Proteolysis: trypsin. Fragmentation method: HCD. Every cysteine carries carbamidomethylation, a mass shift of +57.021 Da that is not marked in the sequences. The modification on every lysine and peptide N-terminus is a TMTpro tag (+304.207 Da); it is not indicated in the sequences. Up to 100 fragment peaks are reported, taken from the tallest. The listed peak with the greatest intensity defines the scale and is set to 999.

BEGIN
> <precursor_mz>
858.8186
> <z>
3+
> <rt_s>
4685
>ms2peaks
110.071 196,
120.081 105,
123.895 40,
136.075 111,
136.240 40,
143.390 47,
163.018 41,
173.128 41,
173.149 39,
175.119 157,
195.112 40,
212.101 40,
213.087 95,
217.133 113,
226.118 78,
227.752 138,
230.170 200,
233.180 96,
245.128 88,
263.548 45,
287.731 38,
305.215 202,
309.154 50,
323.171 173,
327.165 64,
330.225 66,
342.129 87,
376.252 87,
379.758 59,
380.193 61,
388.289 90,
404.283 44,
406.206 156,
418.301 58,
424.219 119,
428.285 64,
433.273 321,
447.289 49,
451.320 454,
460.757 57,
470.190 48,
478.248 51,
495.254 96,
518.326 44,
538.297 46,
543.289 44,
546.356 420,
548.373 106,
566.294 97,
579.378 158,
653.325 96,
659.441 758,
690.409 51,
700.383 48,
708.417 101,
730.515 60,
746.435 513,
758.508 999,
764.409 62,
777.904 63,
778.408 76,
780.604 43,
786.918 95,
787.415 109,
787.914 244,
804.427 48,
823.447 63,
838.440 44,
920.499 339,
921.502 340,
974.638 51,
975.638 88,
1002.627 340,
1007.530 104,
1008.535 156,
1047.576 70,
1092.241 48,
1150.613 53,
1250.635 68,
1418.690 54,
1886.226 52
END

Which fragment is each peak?
- 451.320: y1 +K
- 579.378: y2 +Q
- 708.417: y3 +E
- 823.447: y4 +D
- 920.499: y5 +P
- 460.757: y5++
- 1007.530: y6 +S
- 786.918: y12++
- 433.273: b1 +Q
- 546.356: b2 +I
- 659.441: b3 +L
- 758.508: b4 +V
- 1002.627: b6 +PF
- 690.409: y3-H2O
- 566.294: y8-H2O++
- 777.904: y12-H2O++
- 778.408: y12-NH3++
- 730.515: a4
- 974.638: a6
- 195.112: int PP
- 213.087: int PD
- 217.133: int PF-CO
- 226.118: int PQ
- 245.128: int PF
- 309.154: int PQT-H2O
- 323.171: int PPQ
- 327.165: int PQT
- 342.129: int PDE
- 424.219: int PPQT
- 470.190: int PDEQ
- 495.254: int PPQTA
- 120.081: immonium F
- 305.215: intact tag
- 787.415: y12++ iso1
- 921.502: y5 iso1

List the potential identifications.
QILVPFPPQTAASPDEQK
How sure: 99%

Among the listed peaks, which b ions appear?
b1, b2, b3, b4 and b6.